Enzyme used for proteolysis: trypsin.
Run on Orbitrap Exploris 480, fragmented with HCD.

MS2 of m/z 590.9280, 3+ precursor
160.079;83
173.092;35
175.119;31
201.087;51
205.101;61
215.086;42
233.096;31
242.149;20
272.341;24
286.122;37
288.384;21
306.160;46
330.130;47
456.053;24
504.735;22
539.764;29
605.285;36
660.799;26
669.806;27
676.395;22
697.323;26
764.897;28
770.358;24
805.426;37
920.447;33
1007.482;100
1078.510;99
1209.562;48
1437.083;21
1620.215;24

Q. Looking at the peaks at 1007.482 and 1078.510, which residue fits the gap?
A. The interval measures 71.028 and matches alanine (A), residue mass 71.037.

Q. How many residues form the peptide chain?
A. 15 residues long.

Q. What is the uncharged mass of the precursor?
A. Multiplying (m/z − 1.00728) by 3 gives a neutral mass of 1769.762 Da.

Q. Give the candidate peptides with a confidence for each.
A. MTAEEMASDELKEMR 99%

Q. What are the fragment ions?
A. 175.119 = y1 +R | 306.160 = y2 +M | 805.426 = y6 | 920.447 = y7 +D | 1007.482 = y8 +S | 1078.510 = y9 +A | 539.764 = y9^2 | 1209.562 = y10 +M | 605.285 = y10^2 | 669.806 = y11^2 +E | 233.096 = b2 +MT | 660.799 = y11-H2O^2 | 215.086 = b2-H2O | 286.122 = b3-H2O | 205.101 = a2 | 173.092 = internal TA | 201.087 = internal AE | 330.130 = internal AEE